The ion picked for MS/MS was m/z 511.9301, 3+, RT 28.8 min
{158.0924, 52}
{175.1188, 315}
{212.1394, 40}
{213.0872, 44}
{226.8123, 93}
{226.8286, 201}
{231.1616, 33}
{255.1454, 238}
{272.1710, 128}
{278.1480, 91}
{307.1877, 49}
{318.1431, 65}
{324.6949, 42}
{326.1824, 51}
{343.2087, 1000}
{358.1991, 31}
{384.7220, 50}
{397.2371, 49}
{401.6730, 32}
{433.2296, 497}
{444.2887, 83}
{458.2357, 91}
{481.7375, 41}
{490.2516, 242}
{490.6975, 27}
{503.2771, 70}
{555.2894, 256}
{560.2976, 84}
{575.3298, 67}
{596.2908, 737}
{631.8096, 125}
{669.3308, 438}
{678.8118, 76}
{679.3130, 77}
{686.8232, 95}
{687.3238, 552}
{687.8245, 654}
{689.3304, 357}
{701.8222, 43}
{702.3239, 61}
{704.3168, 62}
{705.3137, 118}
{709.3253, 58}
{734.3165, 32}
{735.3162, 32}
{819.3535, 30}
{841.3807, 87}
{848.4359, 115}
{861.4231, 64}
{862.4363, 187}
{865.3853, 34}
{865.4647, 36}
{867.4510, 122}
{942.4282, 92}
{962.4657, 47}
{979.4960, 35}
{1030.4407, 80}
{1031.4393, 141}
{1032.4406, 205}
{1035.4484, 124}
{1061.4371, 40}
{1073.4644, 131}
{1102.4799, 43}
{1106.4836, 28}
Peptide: [TMTpro]-RMTGDNPDAPR
Assignment confidence: almost certain
Formula: C56[13C]7H105N19[15N]2O21S
Explained intensity: 52%
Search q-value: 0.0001
Observed mass: 1532.768 Da
Residues whose order the peaks leave open: G4-D5
Fragment matches:
| m/z | ion |
|---|---|
| 175.12 | y1 |
| 272.17 | y2 |
| 343.21 | y3 |
| 458.24 | y4 |
| 555.29 | y5 |
| 278.15 | y5++ |
| 669.33 | y6 |
| 841.38 | y8 |
| 942.43 | y9 |
| 1073.46 | y10 |
| 231.16 | b1++ |
| 433.23 | b5++ |
| 979.50 | b6 |
| 490.25 | b6++ |
| 596.29 | b8++ |
| 631.81 | b9++ |
| 158.09 | y1-NH3 |
| 255.15 | y2-NH3 |
| 326.18 | y3-NH3 |
| 575.33 | b2-NH3 |
| 962.47 | b6-NH3 |
| 481.74 | b6-NH3++ |
| 213.09 | int. PD |

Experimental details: Proteins were proteolysed with trypsin. Which instrument? Orbitrap Fusion Lumos.